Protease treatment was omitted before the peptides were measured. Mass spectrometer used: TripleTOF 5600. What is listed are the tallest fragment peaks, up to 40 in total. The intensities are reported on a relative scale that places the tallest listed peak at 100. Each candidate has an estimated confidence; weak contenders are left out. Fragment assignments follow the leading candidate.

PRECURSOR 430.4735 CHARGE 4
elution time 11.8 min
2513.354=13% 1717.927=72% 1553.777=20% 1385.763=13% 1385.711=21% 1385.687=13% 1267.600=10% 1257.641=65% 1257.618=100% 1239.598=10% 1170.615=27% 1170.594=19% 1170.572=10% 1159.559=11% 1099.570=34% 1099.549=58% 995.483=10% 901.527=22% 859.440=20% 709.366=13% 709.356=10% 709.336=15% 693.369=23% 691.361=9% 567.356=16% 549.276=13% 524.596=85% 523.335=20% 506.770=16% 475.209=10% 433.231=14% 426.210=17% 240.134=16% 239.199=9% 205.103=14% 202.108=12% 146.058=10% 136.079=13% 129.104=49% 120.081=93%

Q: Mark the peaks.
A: 709.36 -> y5; 433.23 -> y6 2+; 506.77 -> y7 2+; 1099.55 -> y8; 1170.59 -> y9; 1257.62 -> y10; 1385.71 -> y11; 693.37 -> y11 2+; 524.60 -> y13 3+; 549.28 -> b5; 995.48 -> y7-NH3; 1239.60 -> y10-H2O; 1553.78 -> y13-H2O; 426.21 -> precursor-NH3 4+; 120.08 -> Imm-F

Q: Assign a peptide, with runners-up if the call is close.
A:
1) FGEKSASFREEYIR (0.99)

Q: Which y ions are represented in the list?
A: y5, y6, y7, y8, y9, y10, y11 and y13.

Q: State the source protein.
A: Plasminogen activator inhibitor 2 (SERPINB2, P05120), residues 130 to 143.